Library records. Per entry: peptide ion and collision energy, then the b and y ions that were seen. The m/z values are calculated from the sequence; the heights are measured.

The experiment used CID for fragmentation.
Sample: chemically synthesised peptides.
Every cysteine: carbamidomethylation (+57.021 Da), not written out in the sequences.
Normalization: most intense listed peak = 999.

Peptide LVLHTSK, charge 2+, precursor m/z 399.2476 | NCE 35
147.1128: 20 y1
213.1598: 270 b2
234.1448: 20 y2
293.1714: 100 y5++
326.2438: 30 b3
335.1925: 60 y3
342.7056: 60 y6++
463.3027: 40 b4
472.2514: 130 y4
564.3504: 20 b5
585.3355: 999 y5
651.3824: 30 b6
684.4039: 70 y6

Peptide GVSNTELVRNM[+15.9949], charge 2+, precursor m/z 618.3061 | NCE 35
244.1292: 20 b3
280.0962: 100 y2
358.1721: 30 b4
436.1973: 999 y3
459.2198: 70 b5
496.7451: 30 y8++
535.2657: 330 y4
540.2611: 280 y9++
588.2624: 110 b6
589.7953: 40 y10++
648.3497: 220 y5
701.3464: 90 b7
777.3923: 120 y6
800.4149: 420 b8
878.4400: 60 y7
956.5160: 260 b9
992.4830: 30 y8
1070.5588: 70 b10
1079.5150: 40 y9

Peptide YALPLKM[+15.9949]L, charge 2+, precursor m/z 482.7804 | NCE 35
235.1077: 430 b2
279.1373: 20 y2
309.1882: 20 y5++
348.1918: 340 b3
365.7302: 190 y6++
407.2323: 20 y3
417.2331: 90 b7++
520.3163: 10 y4
558.3286: 20 b5
617.3691: 999 y5
686.4236: 50 b6
730.4532: 230 y6
801.4903: 10 y7
833.4590: 60 b7

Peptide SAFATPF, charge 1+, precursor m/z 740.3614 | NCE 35
263.1390: 100 y2
306.1448: 30 b3
364.1867: 60 y3
377.1819: 20 b4
435.2238: 20 y4
478.2296: 999 b5
575.2824: 30 b6
582.2922: 40 y5

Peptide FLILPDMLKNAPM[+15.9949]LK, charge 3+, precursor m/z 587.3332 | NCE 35
261.1598: 140 b2
374.2438: 60 b3
409.2336: 30 y7++
465.7757: 20 y8++
487.3279: 50 b4
504.2850: 60 y4
531.2960: 50 y9++
536.3172: 10 b9++
575.3221: 70 y5
637.3358: 200 y11++
689.3651: 10 y6
693.8778: 180 y12++
699.4076: 20 b6
750.4199: 999 y13++
806.9619: 20 y14++
807.4433: 40 b14++
817.4600: 20 y7
830.4481: 20 b7

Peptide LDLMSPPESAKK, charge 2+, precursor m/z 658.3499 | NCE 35
229.1183: 50 b2
342.2024: 220 b3
378.7162: 70 y7++
422.2322: 90 y8++
433.2769: 50 y4
473.2428: 50 b4
487.7524: 60 y9++
544.2944: 689 y10++
560.2748: 120 b5
562.3195: 10 y5
601.8079: 130 y11++
756.4250: 999 y7
843.4570: 859 y8
883.4230: 30 b8
974.4976: 240 y9
1041.4921: 20 b10
1087.5817: 40 y10
1169.5870: 30 b11

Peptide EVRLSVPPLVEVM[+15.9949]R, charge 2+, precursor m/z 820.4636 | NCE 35
385.2194: 40 b3
421.2228: 50 y3
498.3035: 10 b4
545.8346: 30 b10++
550.2654: 30 y4
585.3355: 30 b5
610.3559: 20 b11++
649.3338: 30 y5
659.8901: 20 b12++
684.4039: 120 b6
706.4081: 50 y12++
733.4078: 10 b13++
755.9423: 999 y13++
762.4178: 30 y6
781.4567: 60 b7
956.5234: 150 y8
991.5935: 40 b9
1055.5918: 20 y9
1090.6619: 40 b10
1142.6238: 30 y10
1219.7045: 140 b11
1255.7079: 60 y11
1318.7729: 20 b12
1465.8083: 40 b13

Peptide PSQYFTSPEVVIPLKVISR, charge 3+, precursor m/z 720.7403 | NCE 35
313.1506: 70 b3
406.7713: 120 y7++
463.3133: 50 y8++
474.3035: 50 y4
476.2140: 90 b4
512.8475: 60 y9++
562.3817: 60 y10++
602.3984: 50 y5
623.2824: 100 b5
626.9030: 30 y11++
675.4294: 390 y12++
715.4825: 20 y6
724.3301: 20 b6
769.4692: 649 y14++
811.3621: 40 b7
812.5353: 619 y7
843.0034: 889 y15++
843.9587: 180 b15++
893.4929: 20 b16++
908.4149: 20 b8
924.5351: 999 y16++
925.6193: 350 y8
950.0350: 20 b17++
988.5644: 300 y17++
1024.6877: 90 y9
1032.0804: 270 y18++
1037.4574: 160 b9
1123.7561: 20 y10
1136.5259: 70 b10
1235.5942: 80 b11
1348.6783: 30 b12
1349.8514: 50 y12

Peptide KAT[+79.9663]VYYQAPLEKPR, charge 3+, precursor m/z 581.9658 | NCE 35
175.1190: 20 y1
200.1394: 70 b2
265.1583: 60 y4++
272.1717: 110 y2
321.7003: 50 y5++
370.2267: 999 y6++
381.1534: 60 b3
400.2667: 130 y3
403.6779: 80 b6++
405.7452: 210 y7++
467.7072: 160 b7++
469.7745: 70 y8++
480.2218: 80 b4
503.2257: 100 b8++
529.3093: 300 y4
551.3062: 170 y9++
608.2941: 20 b10++
632.8379: 190 y10++
642.3933: 200 y5
643.2851: 260 b5
672.8154: 40 b11++
682.3721: 470 y11++
739.4461: 879 y6
772.8791: 50 y12++
785.3893: 20 b13++
806.3484: 180 b6
808.3976: 160 y13++
810.4832: 180 y7
934.4070: 200 b7
938.5418: 60 y8
1005.4442: 190 b8
1344.6235: 10 b11

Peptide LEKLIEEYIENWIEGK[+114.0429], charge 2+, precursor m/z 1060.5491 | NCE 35
318.1772: 300 y2
371.2289: 70 b3
447.2198: 340 y3
484.3130: 310 b4
509.7764: 10 b8++
551.7800: 20 y8++
560.3038: 500 y4
597.3970: 450 b5
630.8397: 30 b10++
697.8329: 10 y10++
726.4396: 350 b6
746.3832: 490 y5
762.3542: 20 y11++
780.9009: 10 b12++
818.8963: 50 y12++
837.4429: 110 b13++
855.4822: 460 b7
860.4261: 709 y6
875.4384: 90 y13++
901.9642: 20 b14++
930.4749: 120 b15++
939.4858: 470 y14++
989.4687: 999 y7
1004.0071: 689 y15++
1018.5455: 739 b8
1102.5527: 599 y8
1131.6296: 859 b9
1260.6722: 629 b10
1265.6161: 609 y9
1374.7151: 340 b11
1394.6587: 460 y10
1523.7013: 619 y11
1560.7944: 500 b12
1636.7853: 210 y12
1673.8785: 739 b13
1749.8694: 120 y13
1802.9211: 579 b14
1859.9425: 160 b15
1877.9644: 40 y14

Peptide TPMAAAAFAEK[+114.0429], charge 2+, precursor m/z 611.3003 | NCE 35
199.1077: 60 b2
261.1557: 999 y1
330.1482: 130 b3
340.1741: 10 y5++
390.1983: 500 y2
401.1853: 300 b4
411.2112: 30 y7++
446.7298: 20 y8++
461.2354: 809 y3
472.2224: 300 b5
512.2501: 270 y9++
543.2595: 300 b6
560.7764: 470 y10++
614.2966: 40 b7
679.3409: 509 y5
750.3781: 589 y6
761.3651: 390 b8
821.4152: 689 y7
832.4022: 410 b9
892.4523: 380 y8
961.4448: 679 b10
1023.4928: 260 y9
1120.5455: 10 y10

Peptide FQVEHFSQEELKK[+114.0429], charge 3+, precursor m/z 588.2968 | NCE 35
261.1557: 80 y1
276.1343: 160 b2
316.1923: 30 y4++
375.2027: 40 b3
380.7136: 20 y5++
389.2507: 70 y2
394.6899: 10 b6++
438.2060: 40 b7++
444.7429: 40 y6++
488.2589: 40 y7++
502.3347: 220 y3
561.7931: 90 y8++
566.7565: 90 b9++
630.3226: 70 y9++
631.3774: 280 y4
641.3042: 30 b5
687.8199: 50 b11++
694.8439: 70 y10++
744.3781: 999 y11++
751.8674: 70 b12++
760.4199: 200 y5
788.3726: 30 b6
808.4073: 90 y12++
875.4046: 40 b7
888.4785: 30 y6
975.5106: 30 y7
1003.4632: 20 b8
1132.5059: 10 b9
1374.6324: 10 b11

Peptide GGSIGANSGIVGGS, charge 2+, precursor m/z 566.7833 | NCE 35
202.0822: 50 b3
220.0928: 30 y3
315.1663: 40 b4
319.1612: 80 y4
372.1878: 30 b5
432.2453: 20 y5
443.2249: 180 b6
489.2667: 60 y6
557.2678: 999 b7
576.2988: 60 y7
644.2998: 30 b8
690.3417: 460 y8
701.3213: 30 b9
761.3788: 70 y9
814.4053: 130 b10
818.4003: 110 y10
913.4738: 200 b11
931.4843: 50 y11
970.4952: 30 b12
1027.5167: 30 b13

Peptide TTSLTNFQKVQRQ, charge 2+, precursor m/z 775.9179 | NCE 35
303.1775: 80 y2
393.7327: 30 y6++
431.2361: 250 y3
504.2664: 30 b5
524.2883: 50 y8++
530.3045: 260 y4
560.8035: 10 b10++
574.8122: 999 y9++
618.3093: 30 b6
631.3542: 90 y10++
658.3995: 290 y5
674.8702: 330 y11++
702.8834: 380 b12++
725.3940: 80 y12++
765.3777: 20 b7
786.4581: 150 y6
893.4363: 40 b8
933.5265: 250 y7
1021.5313: 20 b9
1047.5695: 300 y8
1120.5997: 180 b10
1148.6171: 260 y9
1248.6583: 60 b11
1261.7012: 40 y10
1348.7332: 60 y11
1404.7594: 10 b12